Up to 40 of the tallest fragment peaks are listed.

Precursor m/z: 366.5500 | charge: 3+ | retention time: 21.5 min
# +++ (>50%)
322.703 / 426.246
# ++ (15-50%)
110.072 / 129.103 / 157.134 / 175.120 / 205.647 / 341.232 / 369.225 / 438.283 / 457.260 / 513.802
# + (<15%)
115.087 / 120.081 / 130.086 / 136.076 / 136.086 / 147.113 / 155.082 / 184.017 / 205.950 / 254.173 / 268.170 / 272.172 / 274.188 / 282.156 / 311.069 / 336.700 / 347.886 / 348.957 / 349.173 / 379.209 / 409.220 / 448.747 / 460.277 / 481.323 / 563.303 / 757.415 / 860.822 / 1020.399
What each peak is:
mz,ion
175.12,y1+
272.17,y2+
369.23,y3+
426.25,y4+
563.30,y5+
282.16,y5++
757.42,y7+
379.21,y7++
457.26,y8++
513.80,y9++
341.23,b3+
438.28,b4+
268.17,b5++
336.70,b6++
409.22,y4-NH3+
448.75,y8-NH3++
157.13,a2+
155.08,int. GP
110.07,immonium H
Match: ALRPPHGPPR
Confidence: 0.99
Mods: none
Chemical formula: C49H80N18O11
Source protein: Endothelial cell-selective adhesion molecule (ESAM, Q96AP7)
Residues whose order the peaks leave open: none

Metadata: Taxon: Homo sapiens. The proteins underwent trypsin digestion. Ions fragmented via HCD.